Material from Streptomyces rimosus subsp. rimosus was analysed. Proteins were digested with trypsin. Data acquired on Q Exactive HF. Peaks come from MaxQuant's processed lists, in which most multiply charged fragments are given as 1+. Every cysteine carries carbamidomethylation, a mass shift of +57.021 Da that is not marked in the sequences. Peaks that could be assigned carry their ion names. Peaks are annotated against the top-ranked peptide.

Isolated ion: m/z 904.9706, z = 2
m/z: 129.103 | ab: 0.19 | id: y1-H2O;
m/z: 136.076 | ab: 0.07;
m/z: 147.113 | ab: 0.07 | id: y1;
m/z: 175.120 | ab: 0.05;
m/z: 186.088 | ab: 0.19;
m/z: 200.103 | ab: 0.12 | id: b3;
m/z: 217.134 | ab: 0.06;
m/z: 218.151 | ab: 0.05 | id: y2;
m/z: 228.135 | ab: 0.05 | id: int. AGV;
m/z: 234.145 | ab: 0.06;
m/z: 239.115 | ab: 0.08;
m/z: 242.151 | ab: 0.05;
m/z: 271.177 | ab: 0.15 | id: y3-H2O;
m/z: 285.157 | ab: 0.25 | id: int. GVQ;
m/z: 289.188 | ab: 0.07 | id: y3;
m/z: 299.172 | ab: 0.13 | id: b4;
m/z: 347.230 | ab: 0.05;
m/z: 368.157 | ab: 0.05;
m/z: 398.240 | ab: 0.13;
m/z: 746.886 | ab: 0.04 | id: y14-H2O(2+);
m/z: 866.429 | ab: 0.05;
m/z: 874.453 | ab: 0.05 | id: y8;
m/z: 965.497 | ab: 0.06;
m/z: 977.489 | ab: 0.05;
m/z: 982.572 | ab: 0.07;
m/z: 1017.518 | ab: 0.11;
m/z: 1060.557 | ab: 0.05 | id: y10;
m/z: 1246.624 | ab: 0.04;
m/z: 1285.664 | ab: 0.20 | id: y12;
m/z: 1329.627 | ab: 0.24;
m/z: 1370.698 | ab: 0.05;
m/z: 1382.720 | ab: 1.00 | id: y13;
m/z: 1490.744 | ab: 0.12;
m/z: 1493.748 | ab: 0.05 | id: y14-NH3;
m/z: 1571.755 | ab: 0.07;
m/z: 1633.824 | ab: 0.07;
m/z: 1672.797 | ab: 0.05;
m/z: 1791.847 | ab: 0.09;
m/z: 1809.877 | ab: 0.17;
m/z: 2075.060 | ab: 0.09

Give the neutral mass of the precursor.
1807.927 Da, which is the difference m/z − 1.00728 multiplied by 2.

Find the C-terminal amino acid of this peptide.
Lysine, symbol K.

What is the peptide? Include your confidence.
AAGVQPPQSVDELVEAAK
Confidence in the match: high, 99%
Other candidates: nothing close

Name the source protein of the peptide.
ABC transporter-binding protein (SRIMR7_27695, A0ABY3Z724), residues 165 to 182.